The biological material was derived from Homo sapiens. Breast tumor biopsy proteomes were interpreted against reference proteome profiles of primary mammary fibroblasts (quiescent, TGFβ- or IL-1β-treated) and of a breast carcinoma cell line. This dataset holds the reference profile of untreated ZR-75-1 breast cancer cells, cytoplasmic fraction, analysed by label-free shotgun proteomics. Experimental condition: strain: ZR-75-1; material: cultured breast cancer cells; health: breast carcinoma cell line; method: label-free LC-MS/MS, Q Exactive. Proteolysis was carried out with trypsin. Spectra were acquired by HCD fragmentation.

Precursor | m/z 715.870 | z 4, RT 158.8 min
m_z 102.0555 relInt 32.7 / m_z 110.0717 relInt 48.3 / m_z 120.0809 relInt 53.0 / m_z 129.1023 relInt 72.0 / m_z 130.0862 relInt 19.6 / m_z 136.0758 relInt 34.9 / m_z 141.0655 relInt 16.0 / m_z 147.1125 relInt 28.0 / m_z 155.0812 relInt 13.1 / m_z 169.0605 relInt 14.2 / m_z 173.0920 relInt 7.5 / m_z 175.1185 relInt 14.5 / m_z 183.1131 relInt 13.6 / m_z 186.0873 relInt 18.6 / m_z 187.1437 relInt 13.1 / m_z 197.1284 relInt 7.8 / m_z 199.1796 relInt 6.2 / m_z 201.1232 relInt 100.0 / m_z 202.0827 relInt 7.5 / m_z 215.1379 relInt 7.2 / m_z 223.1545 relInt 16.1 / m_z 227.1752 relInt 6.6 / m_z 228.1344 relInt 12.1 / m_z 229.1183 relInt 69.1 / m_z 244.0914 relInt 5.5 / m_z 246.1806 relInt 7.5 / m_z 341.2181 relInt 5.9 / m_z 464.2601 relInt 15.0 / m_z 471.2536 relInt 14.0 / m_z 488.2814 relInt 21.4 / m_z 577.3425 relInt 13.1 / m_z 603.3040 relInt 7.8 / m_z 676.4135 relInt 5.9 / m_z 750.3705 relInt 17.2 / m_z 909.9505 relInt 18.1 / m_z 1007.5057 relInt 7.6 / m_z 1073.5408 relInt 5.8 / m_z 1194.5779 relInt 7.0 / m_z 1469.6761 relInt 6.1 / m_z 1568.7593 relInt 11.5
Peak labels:
m/z 102.0555: immonium E
m/z 110.0717: immonium H
m/z 120.0809: immonium F
m/z 129.1023: y1-H2O
m/z 130.0862: y1-NH3
m/z 147.1125: y1
m/z 186.0873: internal AN
m/z 187.1437: internal TL-CO
m/z 197.1284: internal TL-H2O
m/z 199.1796: internal LL-CO
m/z 201.1232: a2
m/z 202.0827: internal NS
m/z 215.1379: internal TL
m/z 227.1752: internal LL
m/z 228.1344: internal LN
m/z 229.1183: b2
m/z 244.0914: internal DQ
m/z 246.1806: y2
m/z 341.2181: internal LLN
m/z 464.2601: internal LNVH
m/z 471.2536: y4-NH3
m/z 488.2814: y4
m/z 603.3040: y5
m/z 750.3705: y6
m/z 909.9505: y15^2
m/z 1007.5057: y8
m/z 1469.6761: y12
m/z 1568.7593: y13
First choice: VEANSTLLNVHIVFEGEKEFDQNVK picked at isotope +1, favoured, 80%; or VEANSTLLN[Deamidated]VHIVFEGEKEFDQNVK, outside chance, 10%
The extra dalton could be deamidation or an isotope peak.
Source protein: Cysteine and histidine-rich domain-containing protein 1 (CHORDC1, Q9UHD1) | Location: 257-281 | Measured neutral mass: 2859.451 Da (M+1 peak)